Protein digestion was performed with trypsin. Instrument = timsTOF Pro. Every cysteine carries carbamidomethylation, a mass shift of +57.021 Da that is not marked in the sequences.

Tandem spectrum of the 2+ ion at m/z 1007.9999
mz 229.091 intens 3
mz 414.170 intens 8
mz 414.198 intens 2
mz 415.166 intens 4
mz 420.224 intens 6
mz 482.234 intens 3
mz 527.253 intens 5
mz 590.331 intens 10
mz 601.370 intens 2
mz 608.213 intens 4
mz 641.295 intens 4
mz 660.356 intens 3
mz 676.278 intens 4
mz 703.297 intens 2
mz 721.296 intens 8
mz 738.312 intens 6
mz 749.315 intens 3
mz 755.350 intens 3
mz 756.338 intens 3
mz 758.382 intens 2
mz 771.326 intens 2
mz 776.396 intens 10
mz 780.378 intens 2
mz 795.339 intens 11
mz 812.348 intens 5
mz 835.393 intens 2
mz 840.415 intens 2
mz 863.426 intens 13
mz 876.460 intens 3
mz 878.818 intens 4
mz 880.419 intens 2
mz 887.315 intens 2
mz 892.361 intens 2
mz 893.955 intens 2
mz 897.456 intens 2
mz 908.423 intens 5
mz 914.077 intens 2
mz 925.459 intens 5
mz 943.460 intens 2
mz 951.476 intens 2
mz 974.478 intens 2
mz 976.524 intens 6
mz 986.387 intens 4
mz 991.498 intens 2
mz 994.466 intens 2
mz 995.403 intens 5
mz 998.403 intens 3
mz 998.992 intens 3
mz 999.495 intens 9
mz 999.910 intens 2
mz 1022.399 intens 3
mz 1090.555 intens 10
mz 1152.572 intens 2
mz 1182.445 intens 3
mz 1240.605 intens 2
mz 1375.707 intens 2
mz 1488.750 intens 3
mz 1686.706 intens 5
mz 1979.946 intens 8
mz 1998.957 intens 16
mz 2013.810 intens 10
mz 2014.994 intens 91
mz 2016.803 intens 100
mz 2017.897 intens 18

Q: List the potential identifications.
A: NNNAINNGINLSGEGLCIK [0.99]

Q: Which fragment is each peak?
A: 2014.99 precursor | 863.43 y(8) | 795.34 b(8)-NH3 | 776.40 y(7) | 1090.56 y(10) | 590.33 y(5) | 999.50 precursor-NH3++ | 414.17 b(4) | 738.31 b(7)-NH3 | 976.52 y(9) | 420.22 y(3) | 527.25 b(5) | 925.46 b(9) | 908.42 b(9)-NH3 | 641.30 b(6) | 998.99 precursor-H2O++ | 755.35 b(7) | 1488.75 y(14) | 229.09 b(2) | 897.46 a(9) | 1152.57 b(11) | 893.96 y(17)++ | 758.38 y(7)-H2O

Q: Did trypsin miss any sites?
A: No.